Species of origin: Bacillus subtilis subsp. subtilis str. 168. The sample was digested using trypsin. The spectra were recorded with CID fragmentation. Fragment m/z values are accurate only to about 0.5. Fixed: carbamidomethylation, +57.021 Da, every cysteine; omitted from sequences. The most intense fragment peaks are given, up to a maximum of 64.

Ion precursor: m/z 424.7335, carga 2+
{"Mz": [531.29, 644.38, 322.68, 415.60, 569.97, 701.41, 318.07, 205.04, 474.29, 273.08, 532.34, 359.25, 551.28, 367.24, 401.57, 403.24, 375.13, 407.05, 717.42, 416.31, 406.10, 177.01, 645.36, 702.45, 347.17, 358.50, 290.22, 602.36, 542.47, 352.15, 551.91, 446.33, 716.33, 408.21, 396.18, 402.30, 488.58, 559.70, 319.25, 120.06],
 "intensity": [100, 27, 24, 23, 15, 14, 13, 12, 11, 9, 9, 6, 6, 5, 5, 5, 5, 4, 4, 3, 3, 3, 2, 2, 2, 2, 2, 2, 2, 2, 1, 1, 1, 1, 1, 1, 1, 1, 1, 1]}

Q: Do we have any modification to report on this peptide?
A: The answer is no.

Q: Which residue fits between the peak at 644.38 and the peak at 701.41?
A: The step is 57.03; glycine (G) has residue mass 57.02 and matches it.

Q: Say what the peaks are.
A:
- y3 +RDL, 403.24
- y4 +A, 474.29
- y5 +G, 531.29
- y6 +I, 644.38
- y6 2+, 322.68
- y7 +G, 701.41
- b2 +FG, 205.04
- b3 +I, 318.07
- b4 +G, 375.13
- b6 +AR, 602.36
- b7 +D, 717.42
- b7 2+, 359.25
- a2, 177.01
- precursor-H2O 2+, 415.60
- y5 iso1, 532.34
- y6 iso1, 645.36
- y7 iso1, 702.45

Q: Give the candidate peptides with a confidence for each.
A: FGIGARDL (prob. 0.99)

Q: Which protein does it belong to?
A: Cell shape-determining protein MreB (mreB, Q01465), residues 2 to 9.

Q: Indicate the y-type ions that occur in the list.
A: y3, y4, y5, y6 and y7.